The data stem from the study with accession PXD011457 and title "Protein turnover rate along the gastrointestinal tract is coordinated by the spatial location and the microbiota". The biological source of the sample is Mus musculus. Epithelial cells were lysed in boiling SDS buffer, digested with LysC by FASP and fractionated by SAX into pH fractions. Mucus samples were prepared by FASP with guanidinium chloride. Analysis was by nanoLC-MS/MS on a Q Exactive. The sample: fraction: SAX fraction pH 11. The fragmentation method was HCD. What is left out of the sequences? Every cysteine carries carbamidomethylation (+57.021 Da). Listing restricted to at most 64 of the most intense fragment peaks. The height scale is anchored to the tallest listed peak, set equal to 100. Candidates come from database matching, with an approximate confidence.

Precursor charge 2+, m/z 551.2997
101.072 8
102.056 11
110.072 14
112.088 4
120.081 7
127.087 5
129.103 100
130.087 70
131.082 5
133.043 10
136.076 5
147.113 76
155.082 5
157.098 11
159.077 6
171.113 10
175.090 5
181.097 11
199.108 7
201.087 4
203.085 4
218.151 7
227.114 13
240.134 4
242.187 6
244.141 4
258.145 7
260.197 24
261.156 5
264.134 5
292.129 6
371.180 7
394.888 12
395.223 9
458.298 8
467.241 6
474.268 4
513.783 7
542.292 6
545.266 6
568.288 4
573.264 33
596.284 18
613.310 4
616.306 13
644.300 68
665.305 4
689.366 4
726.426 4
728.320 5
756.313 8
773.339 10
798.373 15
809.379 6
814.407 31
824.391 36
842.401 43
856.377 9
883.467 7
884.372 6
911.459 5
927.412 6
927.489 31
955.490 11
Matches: {"SREAEAPTLK": "99%"}
Modified residues: none; Theoretical neutral mass: 1100.5826 Da; Bonds covered: 6 of 9; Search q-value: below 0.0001; Precursor neutral mass: 1100.585 Da; Order taken from the database: S1-R2, E3-E5
Peaks accounted for:
102.056 → imm. E
112.088 → imm. R-NH3
129.103 → y(1)-H2O
130.087 → y(1)-NH3
147.113 → y(1)
171.113 → internal PT-CO
181.097 → internal PT-H2O
199.108 → internal PT
201.087 → internal EA
227.114 → b(2)-NH3
242.187 → y(2)-H2O
244.141 → b(2)
260.197 → y(2)
371.180 → b(7)^2
458.298 → y(4)
542.292 → precursor-H2O^2
545.266 → a(5)
573.264 → b(5)
616.306 → a(6)
644.300 → b(6)
814.407 → a(8)
824.391 → b(8)-H2O
842.401 → b(8)
927.489 → a(9)
955.490 → b(9)